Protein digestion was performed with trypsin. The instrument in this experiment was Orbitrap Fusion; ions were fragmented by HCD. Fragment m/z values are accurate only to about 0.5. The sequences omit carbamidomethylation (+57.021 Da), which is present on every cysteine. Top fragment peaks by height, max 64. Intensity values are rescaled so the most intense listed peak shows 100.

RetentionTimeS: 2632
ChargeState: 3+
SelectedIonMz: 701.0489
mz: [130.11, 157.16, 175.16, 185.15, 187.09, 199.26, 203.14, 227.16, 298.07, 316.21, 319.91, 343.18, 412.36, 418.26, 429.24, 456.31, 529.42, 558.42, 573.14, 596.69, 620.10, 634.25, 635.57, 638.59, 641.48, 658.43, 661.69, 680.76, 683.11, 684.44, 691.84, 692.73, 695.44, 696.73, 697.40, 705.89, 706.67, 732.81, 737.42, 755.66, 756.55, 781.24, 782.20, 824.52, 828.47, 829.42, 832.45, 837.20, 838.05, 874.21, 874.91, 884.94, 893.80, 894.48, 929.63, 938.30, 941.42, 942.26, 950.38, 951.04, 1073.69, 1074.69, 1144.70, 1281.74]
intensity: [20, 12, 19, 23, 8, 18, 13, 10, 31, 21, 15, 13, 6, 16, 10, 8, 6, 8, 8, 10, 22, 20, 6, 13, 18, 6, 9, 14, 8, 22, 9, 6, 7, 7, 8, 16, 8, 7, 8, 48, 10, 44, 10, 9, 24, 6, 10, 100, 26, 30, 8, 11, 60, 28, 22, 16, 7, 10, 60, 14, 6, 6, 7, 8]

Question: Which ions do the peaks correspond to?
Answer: 130.11 y1-NH3, 175.16 a2, 185.15 b2-H2O, 203.14 b2, 298.07 b3-H2O, 316.21 b3, 343.18 y3-H2O, 418.26 y4, 429.24 b4, 558.42 y15³⁺, 573.14 y11²⁺, 641.48 y12²⁺, 705.89 y13²⁺, 755.66 y14²⁺, 837.20 y15²⁺, 893.80 y16²⁺, 950.38 y17²⁺, 1073.69 y10, 1144.70 y11, 1281.74 y12

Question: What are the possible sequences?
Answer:
- TTLLYVEHANGQIKDGTLK	0.99